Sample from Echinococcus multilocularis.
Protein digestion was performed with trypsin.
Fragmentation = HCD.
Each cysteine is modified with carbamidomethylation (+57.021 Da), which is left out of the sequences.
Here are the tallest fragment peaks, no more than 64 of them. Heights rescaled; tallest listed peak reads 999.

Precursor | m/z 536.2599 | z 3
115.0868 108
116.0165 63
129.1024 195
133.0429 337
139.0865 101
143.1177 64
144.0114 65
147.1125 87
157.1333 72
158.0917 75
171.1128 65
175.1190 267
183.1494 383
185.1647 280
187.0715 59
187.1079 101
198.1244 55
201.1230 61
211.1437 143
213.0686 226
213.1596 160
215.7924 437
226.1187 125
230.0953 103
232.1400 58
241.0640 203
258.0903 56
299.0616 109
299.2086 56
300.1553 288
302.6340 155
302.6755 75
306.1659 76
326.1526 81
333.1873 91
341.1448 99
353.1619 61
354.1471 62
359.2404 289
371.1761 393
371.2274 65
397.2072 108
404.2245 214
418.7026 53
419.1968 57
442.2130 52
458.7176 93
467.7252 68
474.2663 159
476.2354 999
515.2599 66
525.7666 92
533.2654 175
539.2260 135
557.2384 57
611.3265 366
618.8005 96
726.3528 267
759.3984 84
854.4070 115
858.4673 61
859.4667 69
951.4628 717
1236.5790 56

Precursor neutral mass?
The m/z less the proton mass (1.00728), all multiplied by 3, is 1605.758 Da.

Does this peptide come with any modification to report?
The answer is no.

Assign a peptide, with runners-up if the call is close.
CPIADVPQDHDALR - near certain

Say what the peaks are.
mz,ion
133.0429,a1
158.0917,y1-NH3
175.1190,y1
183.1494,internal PI-CO
187.0715,internal AD
198.1244,internal PQ-CO
211.1437,internal PI
226.1187,internal PQ
230.0953,a2
258.0903,b2
300.1553,internal IAD
306.1659,y5++
341.1448,internal PQD
353.1619,b3-H2O
359.2404,y3
371.1761,b3
397.2072,internal PIAD
418.7026,y7-H2O++
419.1968,y7-NH3++
442.2130,b4
467.7252,y8-NH3++
474.2663,y4
476.2354,y8++
525.7666,y9++
539.2260,b5-H2O
557.2384,b5
611.3265,y5
618.8005,y11++
726.3528,y6
854.4070,y7
951.4628,y8

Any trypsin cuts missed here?
None.

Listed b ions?
b2, b3, b4 and b5.